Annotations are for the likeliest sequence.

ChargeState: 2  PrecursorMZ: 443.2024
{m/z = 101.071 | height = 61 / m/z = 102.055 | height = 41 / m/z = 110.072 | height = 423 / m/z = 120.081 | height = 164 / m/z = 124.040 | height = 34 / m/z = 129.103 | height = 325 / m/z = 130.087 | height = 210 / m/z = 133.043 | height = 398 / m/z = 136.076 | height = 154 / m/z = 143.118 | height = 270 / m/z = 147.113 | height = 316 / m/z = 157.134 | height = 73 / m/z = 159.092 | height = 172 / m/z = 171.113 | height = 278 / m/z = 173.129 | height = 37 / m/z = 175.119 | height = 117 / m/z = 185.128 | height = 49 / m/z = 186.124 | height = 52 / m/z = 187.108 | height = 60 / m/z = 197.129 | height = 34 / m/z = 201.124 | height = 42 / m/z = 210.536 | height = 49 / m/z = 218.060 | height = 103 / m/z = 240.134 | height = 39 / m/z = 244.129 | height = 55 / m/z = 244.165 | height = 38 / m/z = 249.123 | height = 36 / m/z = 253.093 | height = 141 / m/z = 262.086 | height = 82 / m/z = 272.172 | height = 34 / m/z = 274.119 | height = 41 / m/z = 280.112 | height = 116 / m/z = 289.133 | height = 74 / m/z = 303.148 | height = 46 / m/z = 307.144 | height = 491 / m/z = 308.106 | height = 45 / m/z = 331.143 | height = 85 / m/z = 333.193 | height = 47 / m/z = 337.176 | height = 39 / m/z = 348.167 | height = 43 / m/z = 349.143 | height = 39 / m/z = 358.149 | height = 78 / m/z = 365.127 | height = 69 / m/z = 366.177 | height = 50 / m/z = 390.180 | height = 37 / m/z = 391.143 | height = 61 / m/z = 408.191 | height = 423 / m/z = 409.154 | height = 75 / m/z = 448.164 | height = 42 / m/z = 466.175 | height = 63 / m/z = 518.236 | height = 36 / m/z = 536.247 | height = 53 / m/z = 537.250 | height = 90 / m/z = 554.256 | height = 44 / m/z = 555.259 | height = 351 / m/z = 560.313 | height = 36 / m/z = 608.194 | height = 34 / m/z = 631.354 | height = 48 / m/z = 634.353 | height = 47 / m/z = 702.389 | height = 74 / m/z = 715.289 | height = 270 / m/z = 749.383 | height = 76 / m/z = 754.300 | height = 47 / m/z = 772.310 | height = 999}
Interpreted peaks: y6 = 772.310, y2 = 307.144, y3 = 408.191, imm(C(cam)) = 133.043, y4 = 555.259, y1-H2O = 129.103, y1 = 147.113, b2 = 171.113, y5 = 715.289, a2 = 143.118, y1-NH3 = 130.087, imm(F) = 120.081, int(C[Carbamidomethyl]F-CO) = 280.112, int(GC[Carbamidomethyl]) = 218.060, y4-H2O = 537.250, b3 = 331.143, int(TC[Carbamidomethyl]) = 262.086, y5^2+ = 358.149, int(C[Carbamidomethyl]FT) = 409.154, y2-H2O = 289.133, int(GC[Carbamidomethyl]F) = 365.127, int(GC[Carbamidomethyl]FT) = 466.175, int(C[Carbamidomethyl]FT-H2O) = 391.143, y6-H2O = 754.300, a3 = 303.148, int(C[Carbamidomethyl]F) = 308.106, y5-H2O^2+ = 349.143, y3-H2O = 390.180, int(FT) = 249.123
Proposed sequence: LGC[Carbamidomethyl]FTC[Carbamidomethyl]K
Estimated confidence: 0.99
PTMs: carbamidomethylation on C3 and carbamidomethylation on C6
Elemental formula: C37H60N10O11S2
Calculated mass: 884.3884 Da
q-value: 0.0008
Source protein: Cysteine and glycine-rich protein 2-like (LOC116288088, A0A6P8HDN9)
Location: 131-137
Neutral mass: 884.390 Da

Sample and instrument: The sample analysed here came from Actinia fragacea. Recorded for this sample: extract: SDT buffer protein extract, trypsin digest. Enzyme used for proteolysis: trypsin. Fragmentation: HCD; instrument: Q Exactive HF.